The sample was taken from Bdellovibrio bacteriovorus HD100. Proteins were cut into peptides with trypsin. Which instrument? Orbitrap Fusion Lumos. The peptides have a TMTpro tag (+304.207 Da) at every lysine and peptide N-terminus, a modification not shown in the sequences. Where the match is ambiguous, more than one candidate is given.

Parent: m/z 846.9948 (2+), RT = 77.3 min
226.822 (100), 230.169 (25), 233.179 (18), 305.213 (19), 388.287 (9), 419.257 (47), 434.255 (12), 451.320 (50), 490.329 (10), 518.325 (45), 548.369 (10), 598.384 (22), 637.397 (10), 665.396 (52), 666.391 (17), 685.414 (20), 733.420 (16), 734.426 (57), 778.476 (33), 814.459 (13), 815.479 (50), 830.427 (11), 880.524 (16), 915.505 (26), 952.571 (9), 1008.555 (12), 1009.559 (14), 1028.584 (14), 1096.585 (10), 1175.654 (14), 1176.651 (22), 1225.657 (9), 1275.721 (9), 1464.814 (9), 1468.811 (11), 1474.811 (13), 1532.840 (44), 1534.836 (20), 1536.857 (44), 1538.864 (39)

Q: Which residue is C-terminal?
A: That is lysine (K).

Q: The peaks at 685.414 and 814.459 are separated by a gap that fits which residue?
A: The separation is 129.045, consistent with glutamate (E) at residue mass 129.043.

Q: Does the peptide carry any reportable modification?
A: Modifications to report: none.

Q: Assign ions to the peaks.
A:
ion	m/z
y1	451.320
y2	598.384
y3	685.414
y4	814.459
y5	915.505
y6	1028.584
y7	1175.654
b1	419.257
b2	518.325
b3	665.396
b4	778.476
b6	1008.555
b8-NH3	1225.657
a2	490.329
a3	637.397
intact tag	305.213
b6 isotope	1009.559

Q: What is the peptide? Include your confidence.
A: NVFITESFK
ID confidence: 0.99

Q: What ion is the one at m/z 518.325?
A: For m/z 518.325, the assignment is b2: the first 2 residues (NV), charge 1+.

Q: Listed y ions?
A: y1, y2, y3, y4, y5, y6 and y7.

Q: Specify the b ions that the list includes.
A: b1, b2, b3, b4 and b6.

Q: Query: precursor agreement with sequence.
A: Referenced to the computed m/z of 846.9945, the error is +0.4 ppm.